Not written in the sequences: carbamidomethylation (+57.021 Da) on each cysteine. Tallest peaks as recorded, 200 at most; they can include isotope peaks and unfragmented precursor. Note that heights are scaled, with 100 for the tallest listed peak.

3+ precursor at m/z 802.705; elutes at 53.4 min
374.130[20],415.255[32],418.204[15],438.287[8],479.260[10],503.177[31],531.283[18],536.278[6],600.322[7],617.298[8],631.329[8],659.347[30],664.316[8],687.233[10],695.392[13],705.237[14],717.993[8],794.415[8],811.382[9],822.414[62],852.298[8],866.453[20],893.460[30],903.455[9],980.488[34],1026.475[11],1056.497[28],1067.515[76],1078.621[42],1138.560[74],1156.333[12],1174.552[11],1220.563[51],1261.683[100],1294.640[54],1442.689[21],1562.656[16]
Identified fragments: 418.204 is y_4, 531.283 is y_5, 659.347 is y_6, 822.414 is y_7, 893.460 is y_8, 980.488 is y_9, 1067.515 is y_10, 1138.560 is y_11, 1294.640 is y_13, 374.130 is b_3, 503.177 is b_4, 705.237 is b_6, 852.298 is b_7, 687.233 is b_6-H2O
Sequence: [Gln->pyro-Glu]-QDFESDFIFGVASSAYQIEGGR (99%)
Mods: cyclisation to pyroglutamate on the N-terminus | Formula: C108H152N26O37 | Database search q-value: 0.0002

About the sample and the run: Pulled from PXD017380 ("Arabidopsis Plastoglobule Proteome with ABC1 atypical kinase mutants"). Organism: Arabidopsis thaliana. Sample details: strain: Col-0; time: 2.5 weeks growth; medium: soil, 16 hour photoperiod. Enzyme: trypsin. Acquisition instrument: Q Exactive.